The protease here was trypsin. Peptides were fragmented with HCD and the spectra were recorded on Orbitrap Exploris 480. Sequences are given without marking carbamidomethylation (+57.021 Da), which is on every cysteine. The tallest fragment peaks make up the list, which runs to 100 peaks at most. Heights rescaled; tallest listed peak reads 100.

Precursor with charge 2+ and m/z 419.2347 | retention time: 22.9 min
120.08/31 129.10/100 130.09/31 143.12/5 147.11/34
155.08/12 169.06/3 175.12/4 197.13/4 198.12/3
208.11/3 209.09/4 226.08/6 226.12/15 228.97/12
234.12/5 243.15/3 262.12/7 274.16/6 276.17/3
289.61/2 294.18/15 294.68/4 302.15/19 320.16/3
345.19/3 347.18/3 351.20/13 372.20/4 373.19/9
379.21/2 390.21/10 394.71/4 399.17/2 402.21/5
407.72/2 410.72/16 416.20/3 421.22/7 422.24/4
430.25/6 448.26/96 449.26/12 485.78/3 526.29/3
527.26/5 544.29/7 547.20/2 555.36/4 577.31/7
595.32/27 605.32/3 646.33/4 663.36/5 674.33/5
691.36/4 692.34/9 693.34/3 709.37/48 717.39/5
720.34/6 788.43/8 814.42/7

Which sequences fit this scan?
#1 KNFPGFK - 0.99

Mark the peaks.
120.08	imm(F)
129.10	y1-H2O
130.09	y1-NH3
147.11	y1
155.08	int(PG)
226.12	b2-NH3
234.12	int(NF-CO)
243.15	b2
262.12	int(NF)
276.17	y2-H2O
294.18	y2
302.15	int(FPG)
351.20	y3
372.20	b3-H2O
373.19	b3-NH3
390.21	b3
410.72	parent-NH3++
416.20	int(NFPG)
430.25	y4-H2O
448.26	y4
527.26	b5-NH3
544.29	b5
595.32	y5
663.36	a6
674.33	b6-NH3
691.36	b6
692.34	y6-NH3
709.37	y6

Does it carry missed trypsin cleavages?
Missed cleavage count: 1; located after K1.

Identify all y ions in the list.
y1, y2, y3, y4, y5 and y6.

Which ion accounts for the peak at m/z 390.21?
Ion: b3. m/z: 390.21. Corresponds to the first 3 residues (KNF), charge 1+.

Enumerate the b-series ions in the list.
b2, b3, b5 and b6.